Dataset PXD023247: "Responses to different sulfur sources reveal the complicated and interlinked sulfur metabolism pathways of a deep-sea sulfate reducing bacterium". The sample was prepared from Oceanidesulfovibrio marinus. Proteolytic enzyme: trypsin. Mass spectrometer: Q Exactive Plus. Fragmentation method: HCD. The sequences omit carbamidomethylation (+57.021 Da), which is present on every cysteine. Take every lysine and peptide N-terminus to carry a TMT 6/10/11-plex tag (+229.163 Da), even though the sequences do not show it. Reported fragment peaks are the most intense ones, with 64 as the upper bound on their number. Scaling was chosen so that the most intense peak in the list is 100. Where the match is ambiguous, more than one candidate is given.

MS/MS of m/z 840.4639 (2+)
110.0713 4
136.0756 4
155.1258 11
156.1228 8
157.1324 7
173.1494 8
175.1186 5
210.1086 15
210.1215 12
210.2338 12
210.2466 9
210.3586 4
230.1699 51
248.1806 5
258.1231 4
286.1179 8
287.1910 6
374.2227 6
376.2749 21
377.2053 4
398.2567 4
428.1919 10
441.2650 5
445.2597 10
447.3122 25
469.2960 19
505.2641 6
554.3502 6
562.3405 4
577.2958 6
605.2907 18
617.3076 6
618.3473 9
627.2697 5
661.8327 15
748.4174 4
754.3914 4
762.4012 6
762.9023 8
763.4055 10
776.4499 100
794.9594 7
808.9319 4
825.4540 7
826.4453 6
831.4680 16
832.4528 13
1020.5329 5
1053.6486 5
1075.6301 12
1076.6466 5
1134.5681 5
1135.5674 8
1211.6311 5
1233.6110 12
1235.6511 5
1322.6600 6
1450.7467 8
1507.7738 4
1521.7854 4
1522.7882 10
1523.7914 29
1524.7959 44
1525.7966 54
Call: GSACPGPLLEAK with a sodium ion in place of a proton (+21.982 Da) (unlocalised) (0.90)
Measured neutral mass: 1678.913 Da
Peak assignments:
ion	m/z
intact tag	230.1699
b1	287.1910
b2	374.2227
y1	376.2749
b3	445.2597
y2	447.3122
a4	577.2958
b4	605.2907
y8	1075.6301
b10	1233.6110
y9	1235.6511